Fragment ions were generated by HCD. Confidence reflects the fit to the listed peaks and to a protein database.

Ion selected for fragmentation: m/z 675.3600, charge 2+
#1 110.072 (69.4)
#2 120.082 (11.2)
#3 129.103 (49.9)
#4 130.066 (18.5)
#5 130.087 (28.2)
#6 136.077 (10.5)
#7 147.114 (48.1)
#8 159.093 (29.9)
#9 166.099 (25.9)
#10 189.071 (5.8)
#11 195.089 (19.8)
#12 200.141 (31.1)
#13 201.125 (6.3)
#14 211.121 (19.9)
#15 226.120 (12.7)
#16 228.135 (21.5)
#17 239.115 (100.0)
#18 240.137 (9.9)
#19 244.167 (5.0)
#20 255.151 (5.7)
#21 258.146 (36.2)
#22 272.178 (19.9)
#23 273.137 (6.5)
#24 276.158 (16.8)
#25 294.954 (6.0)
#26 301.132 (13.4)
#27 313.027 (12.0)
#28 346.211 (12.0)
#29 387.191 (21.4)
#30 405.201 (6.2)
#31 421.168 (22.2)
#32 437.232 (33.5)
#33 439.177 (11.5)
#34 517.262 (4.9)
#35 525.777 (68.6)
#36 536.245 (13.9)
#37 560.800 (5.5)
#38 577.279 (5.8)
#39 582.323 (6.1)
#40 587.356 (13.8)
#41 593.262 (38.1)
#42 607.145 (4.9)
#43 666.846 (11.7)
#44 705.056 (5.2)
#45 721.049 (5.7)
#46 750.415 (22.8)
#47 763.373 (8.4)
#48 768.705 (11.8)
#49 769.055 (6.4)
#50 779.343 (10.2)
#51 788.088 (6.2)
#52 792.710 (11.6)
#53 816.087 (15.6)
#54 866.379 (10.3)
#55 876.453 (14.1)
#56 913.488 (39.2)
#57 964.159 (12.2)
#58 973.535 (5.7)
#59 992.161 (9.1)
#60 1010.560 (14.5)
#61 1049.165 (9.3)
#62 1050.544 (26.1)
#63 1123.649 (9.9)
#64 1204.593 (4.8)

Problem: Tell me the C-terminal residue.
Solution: It is lysine (K).

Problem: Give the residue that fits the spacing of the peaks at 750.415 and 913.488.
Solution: Observed difference: 163.073. Matching residue: tyrosine (Y). Residue mass: 163.063.

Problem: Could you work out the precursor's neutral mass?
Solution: Multiplying (m/z − 1.00728) by 2 gives a neutral mass of 1348.705 Da.

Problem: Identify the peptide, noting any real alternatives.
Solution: {"WLHYYLQAQK": "firm, 99%"}

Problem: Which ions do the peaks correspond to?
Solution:
110.072 → immonium H
525.777 → y8++
129.103 → y1-H2O
147.114 → y1
913.488 → y7
258.146 → y2-NH3
437.232 → b3
159.093 → immonium W
130.087 → y1-NH3
1050.544 → y8
750.415 → y6
272.178 → a2
876.453 → b6
587.356 → y5
301.132 → int HY
346.211 → y3
666.846 → parent-NH3++
136.077 → immonium Y
273.137 → int HY-CO
582.323 → y9++
577.279 → int LHYY
517.262 → y8-NH3++

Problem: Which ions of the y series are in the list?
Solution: y1, y3, y5, y6, y7, y8 and y9.